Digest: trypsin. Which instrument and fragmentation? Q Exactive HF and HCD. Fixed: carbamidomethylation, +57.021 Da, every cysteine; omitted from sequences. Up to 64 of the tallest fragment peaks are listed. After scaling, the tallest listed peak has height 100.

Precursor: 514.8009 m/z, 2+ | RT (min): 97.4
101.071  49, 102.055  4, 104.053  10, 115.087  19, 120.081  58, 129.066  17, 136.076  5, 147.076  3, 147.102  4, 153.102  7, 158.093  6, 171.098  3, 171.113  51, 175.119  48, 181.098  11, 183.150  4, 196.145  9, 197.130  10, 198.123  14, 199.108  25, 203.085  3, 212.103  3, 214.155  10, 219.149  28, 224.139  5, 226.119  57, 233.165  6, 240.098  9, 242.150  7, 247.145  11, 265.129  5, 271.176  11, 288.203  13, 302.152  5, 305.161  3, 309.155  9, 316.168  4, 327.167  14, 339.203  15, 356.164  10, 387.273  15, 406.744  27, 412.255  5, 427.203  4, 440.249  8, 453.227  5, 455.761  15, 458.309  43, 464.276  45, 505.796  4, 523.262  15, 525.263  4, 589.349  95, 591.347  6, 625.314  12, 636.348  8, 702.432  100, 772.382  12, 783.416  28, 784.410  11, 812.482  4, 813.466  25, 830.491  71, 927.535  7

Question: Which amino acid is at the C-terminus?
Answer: Residue: arginine (R).

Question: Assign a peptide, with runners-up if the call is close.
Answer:
- TPQLMAVLR	99%

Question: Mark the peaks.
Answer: 101.071 = immonium Q; 104.053 = immonium M; 158.093 = y1-NH3; 171.113 = a2; 175.119 = y1; 181.098 = b2-H2O; 198.123 = int(PQ-CO); 199.108 = b2; 203.085 = int(MA); 214.155 = int(QL-CO); 226.119 = int(PQ); 242.150 = int(QL); 271.176 = y2-NH3; 288.203 = y2; 302.152 = int(MAV); 309.155 = b3-H2O; 316.168 = int(LMA); 327.167 = b3; 339.203 = int(PQL); 387.273 = y3; 412.255 = a4; 440.249 = b4; 455.761 = y8-NH3^2; 458.309 = y4; 464.276 = y8^2; 505.796 = p-H2O^2; 589.349 = y5; 702.432 = y6; 813.466 = y7-NH3; 830.491 = y7

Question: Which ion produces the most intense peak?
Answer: Ion: y6. m/z: 702.432. Corresponds to the last 6 residues (LMAVLR), charge 1+.

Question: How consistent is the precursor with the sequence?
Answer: Theoretical m/z 514.7997; mass error +2.3 ppm.